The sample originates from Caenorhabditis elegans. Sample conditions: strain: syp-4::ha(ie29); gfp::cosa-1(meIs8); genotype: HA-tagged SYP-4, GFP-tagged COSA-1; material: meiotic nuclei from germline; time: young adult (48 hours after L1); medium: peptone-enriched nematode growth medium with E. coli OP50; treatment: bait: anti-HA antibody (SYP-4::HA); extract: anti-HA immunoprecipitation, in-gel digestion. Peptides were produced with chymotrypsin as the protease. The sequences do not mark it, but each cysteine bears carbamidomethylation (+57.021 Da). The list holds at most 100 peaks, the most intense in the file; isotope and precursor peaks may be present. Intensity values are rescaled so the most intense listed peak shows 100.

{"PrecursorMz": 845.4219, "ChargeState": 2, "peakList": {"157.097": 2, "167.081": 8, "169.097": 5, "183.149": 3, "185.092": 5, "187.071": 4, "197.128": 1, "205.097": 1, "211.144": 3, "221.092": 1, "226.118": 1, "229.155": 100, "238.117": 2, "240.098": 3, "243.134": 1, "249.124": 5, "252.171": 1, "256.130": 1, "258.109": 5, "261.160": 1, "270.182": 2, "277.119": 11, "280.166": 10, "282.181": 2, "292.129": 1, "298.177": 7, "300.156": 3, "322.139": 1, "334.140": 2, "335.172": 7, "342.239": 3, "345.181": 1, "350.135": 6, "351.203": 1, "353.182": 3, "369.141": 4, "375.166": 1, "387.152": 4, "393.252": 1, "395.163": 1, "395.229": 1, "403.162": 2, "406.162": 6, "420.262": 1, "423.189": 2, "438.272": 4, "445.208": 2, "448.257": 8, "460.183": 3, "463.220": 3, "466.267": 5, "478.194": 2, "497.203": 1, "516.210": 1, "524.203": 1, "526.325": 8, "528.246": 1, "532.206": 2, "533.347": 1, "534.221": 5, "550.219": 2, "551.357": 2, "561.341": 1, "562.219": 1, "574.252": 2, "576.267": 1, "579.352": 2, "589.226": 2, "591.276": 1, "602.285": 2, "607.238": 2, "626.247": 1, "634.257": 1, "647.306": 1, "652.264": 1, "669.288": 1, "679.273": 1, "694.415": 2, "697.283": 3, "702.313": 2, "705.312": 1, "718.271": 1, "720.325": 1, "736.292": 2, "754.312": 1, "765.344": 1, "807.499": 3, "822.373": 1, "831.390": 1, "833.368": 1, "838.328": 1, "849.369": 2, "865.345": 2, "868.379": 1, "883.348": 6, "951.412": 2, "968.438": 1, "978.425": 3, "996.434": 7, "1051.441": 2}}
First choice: FEEQYGELPAPSLPL
P(correct): 99%
PTMs: none | Molecular formula: C79H116N16O25 | Error: -0.3 ppm | From protein: NADH dehydrogenase [ubiquinone] 1 alpha subcomplex subunit 9, mitochondrial (nduf-9, Q9N3H3) | Protein positions: 389-403 | Protein's organism: Caenorhabditis elegans | Residues the ladder does not order: F1-E2, P9-A10, P11-S12, P14-L15
Assignments: 157.097 (internal PS-CO), 167.081 (internal PS-H2O), 169.097 (internal PA), 185.092 (internal PS), 187.071 (internal GE), 211.144 (y2-H2O), 221.092 (internal YG), 229.155 (y2), 238.117 (internal APS-H2O), 240.098 (internal EQ-H2O), 243.134 (internal EL), 249.124 (a2), 256.130 (internal APS), 258.109 (internal EQ), 277.119 (b2), 280.166 (internal PSL-H2O), 282.181 (internal LPA), 292.129 (internal QY), 298.177 (internal PSL), 300.156 (internal GEL), 342.239 (y3), 350.135 (internal YGE), 353.182 (internal PAPS), 369.141 (internal EEQ-H2O), 387.152 (internal EEQ), 395.229 (internal PSLP), 406.162 (b3), 463.220 (internal YGEL), 466.267 (internal PAPSL), 478.194 (internal EQYG), 516.210 (b4-H2O), 526.325 (y5), 534.221 (b4), 550.219 (internal EEQY), 579.352 (y6-H2O), 669.288 (a5), 679.273 (b5-H2O), 694.415 (y7), 697.283 (b5), 736.292 (b6-H2O), 754.312 (b6), 807.499 (y8), 865.345 (b7-H2O), 883.348 (b7), 968.438 (a8), 978.425 (b8-H2O), 996.434 (b8)